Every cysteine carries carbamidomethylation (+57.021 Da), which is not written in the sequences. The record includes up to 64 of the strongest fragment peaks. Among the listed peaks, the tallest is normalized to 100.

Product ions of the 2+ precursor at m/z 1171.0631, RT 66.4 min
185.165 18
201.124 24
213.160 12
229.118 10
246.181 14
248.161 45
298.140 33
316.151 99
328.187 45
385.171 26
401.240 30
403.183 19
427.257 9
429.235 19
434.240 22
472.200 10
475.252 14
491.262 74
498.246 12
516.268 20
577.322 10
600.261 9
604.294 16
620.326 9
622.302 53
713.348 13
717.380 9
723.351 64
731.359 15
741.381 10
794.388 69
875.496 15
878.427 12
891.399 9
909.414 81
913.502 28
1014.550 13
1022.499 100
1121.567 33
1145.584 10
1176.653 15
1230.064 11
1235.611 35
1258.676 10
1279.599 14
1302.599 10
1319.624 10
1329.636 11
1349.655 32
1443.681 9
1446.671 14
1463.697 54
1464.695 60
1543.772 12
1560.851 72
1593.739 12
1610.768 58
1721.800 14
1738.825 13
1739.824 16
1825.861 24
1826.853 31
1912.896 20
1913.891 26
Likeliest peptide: LSDLSSQFNNNVLDATMGWTK
ID confidence: confident, 99%
Also possible: none found
Precursor mass error: +2.6 ppm | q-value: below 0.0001 | Source protein: oligopeptidase A (prlC, A0A6L9JNL0) | Residues: 159-179 | Measured neutral mass: 2340.112 Da | Order not fixed by the main ion series: L1-S2, T20-K21
Peak identities: b2+ at 201.124, int DL at 229.118, y2+ at 248.161, b3-H2O+ at 298.140, b3+ at 316.151, a4+ at 401.240, int SDLS at 403.183, b4+ at 429.235, y3+ at 434.240, y4+ at 491.262, b5+ at 516.268, y5-H2O+ at 604.294, y5+ at 622.302, b7-H2O+ at 713.348, y6+ at 723.351, b7+ at 731.359, y7+ at 794.388, b8+ at 878.427, y8-H2O+ at 891.399, y8+ at 909.414, y9+ at 1022.499, y10+ at 1121.567, y11+ at 1235.611, b12-NH3+ at 1302.599, b12+ at 1319.624, y12+ at 1349.655, y13-NH3+ at 1446.671, y13+ at 1463.697, y13+ isotope at 1464.695, y14-NH3+ at 1593.739, y14+ at 1610.768, y15-NH3+ at 1721.800, y15+ at 1738.825, y15+ isotope at 1739.824, y16+ at 1825.861, y16+ isotope at 1826.853, y17+ at 1912.896, y17+ isotope at 1913.891
Likely co-fragmented peptide: LVDVAQDLVVTEDDCGTHDGILMTPVIEGGDVK (3+), giving b2+ at 213.160, y2+ at 246.181, b3+ at 328.187, b4+ at 427.257, y5+ at 475.252, y7+ at 717.380, b7+ at 741.381, y9+ at 913.502, y10+ at 1014.550, y11+ at 1145.584, y12+ at 1258.676

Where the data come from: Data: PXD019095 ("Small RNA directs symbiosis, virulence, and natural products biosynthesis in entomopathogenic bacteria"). Biological source: Photorhabdus laumondii. The digestion used trypsin. The peptides were measured on Q Exactive.